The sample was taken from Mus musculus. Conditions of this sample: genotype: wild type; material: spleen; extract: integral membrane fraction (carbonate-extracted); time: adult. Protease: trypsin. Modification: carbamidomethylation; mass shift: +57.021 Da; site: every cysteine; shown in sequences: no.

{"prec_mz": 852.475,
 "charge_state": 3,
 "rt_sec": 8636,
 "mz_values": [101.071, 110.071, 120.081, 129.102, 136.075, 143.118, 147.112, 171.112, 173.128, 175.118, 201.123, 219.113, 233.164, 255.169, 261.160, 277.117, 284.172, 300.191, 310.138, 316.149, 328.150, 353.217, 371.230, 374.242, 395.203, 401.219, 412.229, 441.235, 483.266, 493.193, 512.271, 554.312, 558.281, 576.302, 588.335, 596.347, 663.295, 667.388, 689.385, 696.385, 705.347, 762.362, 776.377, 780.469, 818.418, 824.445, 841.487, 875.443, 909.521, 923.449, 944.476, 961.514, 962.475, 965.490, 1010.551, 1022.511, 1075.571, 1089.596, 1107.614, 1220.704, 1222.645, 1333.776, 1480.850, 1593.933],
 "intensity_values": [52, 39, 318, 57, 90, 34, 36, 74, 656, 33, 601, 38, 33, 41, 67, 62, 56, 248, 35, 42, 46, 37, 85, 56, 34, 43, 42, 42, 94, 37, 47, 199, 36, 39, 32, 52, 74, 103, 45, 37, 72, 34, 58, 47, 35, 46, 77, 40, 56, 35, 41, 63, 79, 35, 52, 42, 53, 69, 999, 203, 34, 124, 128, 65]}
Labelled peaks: 101.07 -> Imm-Q | 110.07 -> Imm-H | 120.08 -> Imm-F | 129.10 -> y1-H2O | 143.12 -> VA-CO internal | 147.11 -> y1 | 171.11 -> VA internal | 173.13 -> a2 | 201.12 -> b2 | 219.11 -> AF internal | 233.16 -> LF-CO internal | 261.16 -> LF internal | 277.12 -> FE internal | 284.17 -> y2 | 300.19 -> b3 | 310.14 -> PTE-H2O internal | 316.15 -> TDV internal | 328.15 -> PTE internal | 353.22 -> b4-H2O | 371.23 -> b4 | 374.24 -> LFL internal | 395.20 -> y3-NH3 | 412.23 -> y3 | 441.24 -> IPTE internal | 483.27 -> y4 | 493.19 -> FETD internal | 512.27 -> PTEIA internal | 554.31 -> y10++ | 596.35 -> y5 | 667.39 -> y6 | 780.47 -> y7 | 909.52 -> y8 | 944.48 -> b9-H2O | 962.48 -> b9 | 1010.55 -> y9 | 1075.57 -> b10 | 1089.60 -> y10-H2O | 1107.61 -> y10 | 1220.70 -> y11 | 1222.65 -> b11 | 1333.78 -> y12 | 1480.85 -> y13 | 1593.93 -> y14
Ranked matches: {"TVVAFETDVLFLIPTEIALAQHK": "99%"}
Chemical formula: C120H191N27O34 | Calculated mass: 2554.4047 Da | Source protein: Bile salt-activated lipase (Cel, Q64285) | Position in protein: 403-425 | Taxon: Mus musculus | Measured neutral mass: 2554.403 Da | Order taken from the database: T1-V2, F5-V9